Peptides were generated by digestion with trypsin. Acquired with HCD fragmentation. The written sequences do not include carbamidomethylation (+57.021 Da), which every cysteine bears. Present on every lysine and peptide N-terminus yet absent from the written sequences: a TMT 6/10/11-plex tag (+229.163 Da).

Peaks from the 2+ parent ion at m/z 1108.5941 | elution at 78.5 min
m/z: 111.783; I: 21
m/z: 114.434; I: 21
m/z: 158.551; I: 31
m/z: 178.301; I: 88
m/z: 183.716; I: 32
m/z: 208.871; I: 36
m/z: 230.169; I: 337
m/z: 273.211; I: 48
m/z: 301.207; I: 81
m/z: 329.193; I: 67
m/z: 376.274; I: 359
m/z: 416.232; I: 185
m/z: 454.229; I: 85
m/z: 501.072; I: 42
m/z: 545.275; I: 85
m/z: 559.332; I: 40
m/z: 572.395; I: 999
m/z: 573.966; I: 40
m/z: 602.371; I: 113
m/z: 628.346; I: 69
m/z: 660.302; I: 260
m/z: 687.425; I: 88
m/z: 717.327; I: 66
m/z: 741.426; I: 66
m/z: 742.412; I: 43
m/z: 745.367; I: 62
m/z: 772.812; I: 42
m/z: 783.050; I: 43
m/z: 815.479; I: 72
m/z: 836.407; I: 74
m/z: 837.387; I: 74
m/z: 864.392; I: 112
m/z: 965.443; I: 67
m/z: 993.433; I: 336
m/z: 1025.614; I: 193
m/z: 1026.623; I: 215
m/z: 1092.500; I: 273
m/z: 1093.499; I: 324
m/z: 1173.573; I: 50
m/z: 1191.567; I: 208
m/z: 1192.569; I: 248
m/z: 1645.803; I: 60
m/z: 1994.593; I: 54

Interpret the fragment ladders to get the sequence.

Precursor m/z 1108.5941 at 2+ works out to 2215.174 Da neutral mass.

The y-ion series, read from the C-terminus, with a start of 19.018 (water plus a proton):
y1 376.274: +357.256 = K(+229.16)
y3 572.395: +196.121 = possibly P + V (order not shown)
y4 687.425: +115.030 = D
y5 815.479: +128.054 = Q
y7 1025.614: +210.135 = possibly L/I + P (order not shown)
Step from the final y ion to the whole peptide (MH+): 1190.57 = a gap, left open

For the b series, read from the N-terminus and start from a proton (1.007):
b1 301.207: +300.200 = A with the terminal +229.16
b2 416.232: +115.025 = D
b3 545.275: +129.043 = E
b4 660.302: +115.027 = D
b5 717.327: +57.025 = G
b6 864.392: +147.065 = F
b7 993.433: +129.041 = E
b8 1092.500: +99.067 = V
b9 1191.567: +99.067 = V

Combined: ADEDGFEVV<gap 210.135>QD<gap 196.121>K. These steps give only the mass of each gap.

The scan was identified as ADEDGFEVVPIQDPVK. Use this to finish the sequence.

Gap 210.135 -> PI (210.137)
Gap 196.121 -> PV (196.121)
The peptide's calculated mass is 2215.178 Da.

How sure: 99%
Annotation: tag ion 230.169 | a1 273.211 | b1 301.207 | y1 376.274 | b2 416.232 | internal-PIQD 454.229 | b3 545.275 | y3 572.395 | b4 660.302 | y4 687.425 | b5 717.327 | y11-H2O++ 741.426 | y5 815.479 | b6 864.392 | a7 965.443 | b7 993.433 | y7 1025.614 | y7 isotope 1026.623 | b8 1092.500 | b8 isotope 1093.499 | b9 1191.567 | b9 isotope 1192.569